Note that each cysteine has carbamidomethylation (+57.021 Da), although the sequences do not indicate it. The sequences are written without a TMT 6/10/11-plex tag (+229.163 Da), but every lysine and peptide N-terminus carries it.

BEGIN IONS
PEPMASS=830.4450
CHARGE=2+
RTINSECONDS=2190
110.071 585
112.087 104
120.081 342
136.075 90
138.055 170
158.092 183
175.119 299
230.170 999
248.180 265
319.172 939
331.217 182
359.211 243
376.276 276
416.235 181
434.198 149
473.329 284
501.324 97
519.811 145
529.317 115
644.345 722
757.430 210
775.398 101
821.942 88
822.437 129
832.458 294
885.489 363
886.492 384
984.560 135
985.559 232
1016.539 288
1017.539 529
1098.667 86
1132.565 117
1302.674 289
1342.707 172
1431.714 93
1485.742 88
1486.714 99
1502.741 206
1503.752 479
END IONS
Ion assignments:
  175.119 y1 +R
  319.172 y3 +SG
  434.198 y4 +D
  775.398 y7 +VLE
  1016.539 y9 +LQ
  359.211 b1 +E
  416.235 b2 +G
  529.317 b3 +L
  644.345 b4 +D
  757.430 b5 +L
  885.489 b6 +Q
  984.560 b7 +V
  1485.742 b12
  158.092 y1-17
  331.217 a1
  501.324 a3
  112.087 imm R-17
  230.170 tag ion
  886.492 b6 iso1
Possible sequences:
#1 EGLDLQVLEDSGR - 99%
Chemical formula: C67[13C]4H119N18[15N]O26; Calculated monoisotopic mass: 1658.8678 Da; Error: +4.6 ppm; Cleavages seen: 10 of 12; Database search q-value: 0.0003; Organism: Homo sapiens; Measured neutral mass: 1658.875 Da; Order not fixed by the main ion series: L8-E9, S11-G12

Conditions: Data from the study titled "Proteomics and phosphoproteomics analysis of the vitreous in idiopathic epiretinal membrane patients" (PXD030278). The sample was taken from Homo sapiens. Sample conditions: material: vitreous humor. Protein cleavage by trypsin. MS instrument: Orbitrap Exploris 480 | fragmentation: HCD.